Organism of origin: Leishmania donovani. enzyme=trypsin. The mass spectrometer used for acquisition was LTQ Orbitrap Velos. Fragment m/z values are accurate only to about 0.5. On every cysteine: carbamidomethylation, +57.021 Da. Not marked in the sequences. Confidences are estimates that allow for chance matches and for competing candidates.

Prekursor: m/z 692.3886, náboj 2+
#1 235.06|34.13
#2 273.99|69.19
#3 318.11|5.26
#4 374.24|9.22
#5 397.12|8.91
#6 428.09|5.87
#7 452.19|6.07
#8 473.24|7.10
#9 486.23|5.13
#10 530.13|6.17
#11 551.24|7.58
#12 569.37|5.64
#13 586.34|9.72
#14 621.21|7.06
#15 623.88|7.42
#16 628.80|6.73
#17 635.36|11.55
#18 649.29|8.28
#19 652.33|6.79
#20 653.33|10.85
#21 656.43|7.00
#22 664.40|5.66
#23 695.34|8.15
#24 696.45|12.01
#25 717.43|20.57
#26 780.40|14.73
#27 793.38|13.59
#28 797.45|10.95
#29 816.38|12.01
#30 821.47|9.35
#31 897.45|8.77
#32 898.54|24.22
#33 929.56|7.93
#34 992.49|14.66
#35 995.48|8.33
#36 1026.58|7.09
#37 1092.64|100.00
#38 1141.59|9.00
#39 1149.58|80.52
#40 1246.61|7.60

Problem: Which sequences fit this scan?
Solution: HPGYLVMLVAQR (prob. 0.99)

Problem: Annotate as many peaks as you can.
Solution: {"b2": 235.06, "b3-H2O": 273.99, "y3": 374.24, "y4": 473.24, "b5-NH3": 551.24, "y5-NH3": 569.37, "y5": 586.34, "y11 2+": 623.88, "b6-H2O": 649.29, "y6": 717.43, "b7-H2O": 780.40, "y7": 816.38, "y8": 929.56, "b9-H2O": 992.49, "y9": 1092.64, "y10": 1149.58, "y11": 1246.61}

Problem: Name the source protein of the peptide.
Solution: 40S ribosomal protein S7 (CGC20_4385, A0A3S7WNJ7), residues 89 to 100.

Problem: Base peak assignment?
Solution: m/z 1092.64 is identified as y9, representing the last 9 residues (YLVMLVAQR), charge 1+.

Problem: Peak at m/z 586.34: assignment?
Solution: The peak at m/z 586.34 is assigned to y5, which represents the last 5 residues (LVAQR), charge 1+.